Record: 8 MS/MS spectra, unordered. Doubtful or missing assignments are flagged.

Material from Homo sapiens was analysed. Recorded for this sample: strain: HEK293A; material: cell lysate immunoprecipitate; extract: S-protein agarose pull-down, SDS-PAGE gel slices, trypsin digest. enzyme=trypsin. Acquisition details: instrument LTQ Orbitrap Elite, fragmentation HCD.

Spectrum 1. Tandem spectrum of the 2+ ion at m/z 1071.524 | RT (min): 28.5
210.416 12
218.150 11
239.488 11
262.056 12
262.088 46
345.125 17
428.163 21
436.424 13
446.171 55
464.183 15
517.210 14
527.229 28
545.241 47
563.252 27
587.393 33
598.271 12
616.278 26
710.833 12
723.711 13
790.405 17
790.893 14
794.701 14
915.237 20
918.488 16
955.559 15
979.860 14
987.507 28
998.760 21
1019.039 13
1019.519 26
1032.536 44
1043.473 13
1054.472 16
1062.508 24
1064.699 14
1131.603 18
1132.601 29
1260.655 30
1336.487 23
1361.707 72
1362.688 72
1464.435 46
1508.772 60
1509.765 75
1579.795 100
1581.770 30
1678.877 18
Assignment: TC(+57.02)TTVAFTQ(+0.98)VNSEDKGALAK
Match confidence: 98%
Ion assignments:
y_2: 218.150
y_6: 587.393
y_9: 918.488
y_10: 1032.536
y_11: 1131.603
y_12: 1260.655
y_13: 1361.707
y_14: 1508.772
y_15: 1579.795
y_15^2: 790.405
y_16: 1678.877
b_2: 262.088
b_4: 464.183
b_5: 563.252
b_3-18: 345.125
b_4-18: 446.171
b_5-18: 545.241
b_6-18: 616.278
p-18^2: 1062.508
y_14 13C: 1509.765

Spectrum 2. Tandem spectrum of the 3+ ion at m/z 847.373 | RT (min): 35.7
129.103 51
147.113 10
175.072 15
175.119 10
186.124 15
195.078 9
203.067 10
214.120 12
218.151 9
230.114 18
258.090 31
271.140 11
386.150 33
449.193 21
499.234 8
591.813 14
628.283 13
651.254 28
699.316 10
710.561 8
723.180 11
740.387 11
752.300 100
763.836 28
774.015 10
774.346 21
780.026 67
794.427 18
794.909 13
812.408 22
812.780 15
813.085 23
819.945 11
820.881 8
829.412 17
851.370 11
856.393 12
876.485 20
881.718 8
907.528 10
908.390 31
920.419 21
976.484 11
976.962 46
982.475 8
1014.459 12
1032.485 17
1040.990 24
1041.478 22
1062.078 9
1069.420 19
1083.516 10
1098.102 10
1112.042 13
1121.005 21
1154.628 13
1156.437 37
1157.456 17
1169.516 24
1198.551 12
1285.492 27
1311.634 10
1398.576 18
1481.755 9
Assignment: no confident match

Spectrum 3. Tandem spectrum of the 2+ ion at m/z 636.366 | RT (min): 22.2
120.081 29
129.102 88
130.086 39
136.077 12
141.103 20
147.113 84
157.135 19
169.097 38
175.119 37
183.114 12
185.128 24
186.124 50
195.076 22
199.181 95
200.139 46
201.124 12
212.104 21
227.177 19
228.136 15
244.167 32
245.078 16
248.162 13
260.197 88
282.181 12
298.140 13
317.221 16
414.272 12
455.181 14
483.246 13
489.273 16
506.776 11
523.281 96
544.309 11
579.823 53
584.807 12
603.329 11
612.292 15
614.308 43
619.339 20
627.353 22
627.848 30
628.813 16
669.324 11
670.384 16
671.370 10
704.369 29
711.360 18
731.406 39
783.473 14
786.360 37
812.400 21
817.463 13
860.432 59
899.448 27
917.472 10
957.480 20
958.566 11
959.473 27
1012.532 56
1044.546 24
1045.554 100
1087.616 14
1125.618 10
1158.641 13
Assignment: IIK(+57.02)EEINDIK
Match confidence: 60%
Close rivals: IIKE(+57.02)EINDIK [10%]
The doubt is over which residue is modified.
Ion assignments, assuming the first:
y_1: 147.113
y_2: 260.197
y_4: 489.273
y_7: 860.432
y_8: 1045.554
y_8^2: 523.281
y_9: 1158.641
y_9^2: 579.823
b_2: 227.177
b_5: 670.384
b_8: 1012.532
b_8^2: 506.776
b_9: 1125.618
y_1-18: 129.102
y_1-17: 130.086
a_2: 199.181
p-18^2: 627.353
p-17^2: 627.848
int(IN-28): 200.139
int(IN): 228.136

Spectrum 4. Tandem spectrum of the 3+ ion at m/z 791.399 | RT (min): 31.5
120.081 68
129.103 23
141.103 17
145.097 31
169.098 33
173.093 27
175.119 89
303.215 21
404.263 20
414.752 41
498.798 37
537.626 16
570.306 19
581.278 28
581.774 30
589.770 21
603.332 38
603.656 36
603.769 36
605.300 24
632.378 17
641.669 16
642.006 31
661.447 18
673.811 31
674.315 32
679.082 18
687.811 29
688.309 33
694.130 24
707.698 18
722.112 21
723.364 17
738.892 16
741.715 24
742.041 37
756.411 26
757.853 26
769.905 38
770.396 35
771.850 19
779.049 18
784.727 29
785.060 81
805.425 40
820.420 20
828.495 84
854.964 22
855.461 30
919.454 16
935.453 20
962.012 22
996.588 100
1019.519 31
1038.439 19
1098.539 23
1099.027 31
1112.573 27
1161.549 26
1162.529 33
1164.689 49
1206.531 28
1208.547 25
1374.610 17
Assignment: no reliable match

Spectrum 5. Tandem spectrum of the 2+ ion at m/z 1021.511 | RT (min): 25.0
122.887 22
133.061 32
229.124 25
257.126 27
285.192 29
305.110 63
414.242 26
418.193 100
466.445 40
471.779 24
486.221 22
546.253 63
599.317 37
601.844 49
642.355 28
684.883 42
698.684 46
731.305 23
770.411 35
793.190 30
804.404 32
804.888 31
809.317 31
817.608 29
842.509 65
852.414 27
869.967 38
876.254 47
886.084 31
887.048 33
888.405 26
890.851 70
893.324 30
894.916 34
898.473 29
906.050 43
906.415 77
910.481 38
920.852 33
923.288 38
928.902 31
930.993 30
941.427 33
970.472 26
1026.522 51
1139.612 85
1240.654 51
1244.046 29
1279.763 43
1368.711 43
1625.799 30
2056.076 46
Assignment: GKVEIDQQQLTQQQLN(+0.98)GN
Match confidence: 95%
Ion assignments:
y_1: 133.061
y_3: 305.110
y_4: 418.193
y_5: 546.253
b_3: 285.192
b_4: 414.242
b_6: 642.355
b_7: 770.411
b_8: 898.473
b_9: 1026.522
b_10: 1139.612
b_11: 1240.654
b_12: 1368.711
b_14-17^2: 804.404
int(EIDQ): 486.221

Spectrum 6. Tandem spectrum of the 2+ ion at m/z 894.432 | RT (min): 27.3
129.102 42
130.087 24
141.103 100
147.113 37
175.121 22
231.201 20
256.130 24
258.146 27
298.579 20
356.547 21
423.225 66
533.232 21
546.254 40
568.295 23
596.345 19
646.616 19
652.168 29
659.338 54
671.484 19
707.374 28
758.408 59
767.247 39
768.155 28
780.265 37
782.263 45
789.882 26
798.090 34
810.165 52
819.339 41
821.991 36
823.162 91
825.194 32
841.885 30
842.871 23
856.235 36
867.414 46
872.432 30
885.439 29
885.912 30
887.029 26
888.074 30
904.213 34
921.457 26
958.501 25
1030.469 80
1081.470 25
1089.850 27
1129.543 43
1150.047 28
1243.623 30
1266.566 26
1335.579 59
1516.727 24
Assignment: KSSGE(+57.02)IVYC(+57.02)GQVFEK
Match confidence: 50%
Close rivals: K(+57.02)SSGEIVYC(+57.02)GQVFEK [20%]
The doubt is over which residue is modified.
Ion assignments, assuming the first:
y_1: 147.113
y_3: 423.225
y_6: 707.374
y_8: 1030.469
y_9: 1129.543
b_5: 546.254
b_6: 659.338
b_7: 758.408
y_1-18: 129.102
y_1-17: 130.087
y_2-18: 258.146
p-18^2: 885.439

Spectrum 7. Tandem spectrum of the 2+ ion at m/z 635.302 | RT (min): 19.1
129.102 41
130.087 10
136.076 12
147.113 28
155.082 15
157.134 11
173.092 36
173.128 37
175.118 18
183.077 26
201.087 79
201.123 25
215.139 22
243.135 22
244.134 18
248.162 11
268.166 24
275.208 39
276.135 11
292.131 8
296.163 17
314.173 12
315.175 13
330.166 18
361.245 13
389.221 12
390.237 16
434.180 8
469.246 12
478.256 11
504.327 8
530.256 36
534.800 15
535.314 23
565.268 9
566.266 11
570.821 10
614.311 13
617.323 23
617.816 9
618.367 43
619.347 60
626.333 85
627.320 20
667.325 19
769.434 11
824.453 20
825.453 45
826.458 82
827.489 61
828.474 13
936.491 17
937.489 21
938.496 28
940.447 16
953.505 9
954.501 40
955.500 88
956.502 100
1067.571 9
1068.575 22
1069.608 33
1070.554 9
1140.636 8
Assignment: SLEIC(+57.02)HPQ(+0.98)ER
Match confidence: 55%
Ion assignments:
y_1: 175.118
y_4: 530.256
b_2: 201.123
b_3: 330.166
a_2: 173.128

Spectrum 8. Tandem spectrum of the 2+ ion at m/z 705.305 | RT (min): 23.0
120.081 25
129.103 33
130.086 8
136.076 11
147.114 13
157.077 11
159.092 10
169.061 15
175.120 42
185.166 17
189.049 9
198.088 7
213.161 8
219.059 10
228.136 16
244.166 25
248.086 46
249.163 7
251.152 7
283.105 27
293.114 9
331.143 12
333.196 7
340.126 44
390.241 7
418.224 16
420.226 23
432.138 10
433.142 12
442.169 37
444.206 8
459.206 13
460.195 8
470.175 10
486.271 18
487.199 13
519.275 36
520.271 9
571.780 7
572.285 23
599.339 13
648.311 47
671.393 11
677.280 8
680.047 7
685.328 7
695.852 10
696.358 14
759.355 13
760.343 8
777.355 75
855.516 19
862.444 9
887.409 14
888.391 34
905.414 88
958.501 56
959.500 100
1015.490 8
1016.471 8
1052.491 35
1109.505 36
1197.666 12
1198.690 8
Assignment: none found